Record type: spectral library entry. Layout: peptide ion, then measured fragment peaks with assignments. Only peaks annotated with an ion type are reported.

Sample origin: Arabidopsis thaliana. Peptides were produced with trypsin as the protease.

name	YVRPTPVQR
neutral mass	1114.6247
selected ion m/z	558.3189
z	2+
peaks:
pk 158.092 6 y1-NH3
pk 175.119 40 y1
pk 235.143 29 a2
pk 263.138 9 b2
pk 286.150 9 y2-NH3
pk 391.243 6 a3
pk 402.212 7 b3-NH3
pk 418.740 7 y7-NH3++
pk 419.239 36 b3
pk 427.253 10 y7++
pk 476.788 6 y8++
pk 499.298 12 y4
pk 549.807 15 precursor-NH3++
pk 600.340 5 y5
pk 617.339 18 b5
pk 679.384 9 y6-H2O
pk 697.398 100 y6
pk 785.465 17 a7
pk 813.460 28 b7
pk 836.473 24 y7-NH3
pk 913.526 13 a8
pk 941.518 30 b8
$$$$
Confidence: 0.99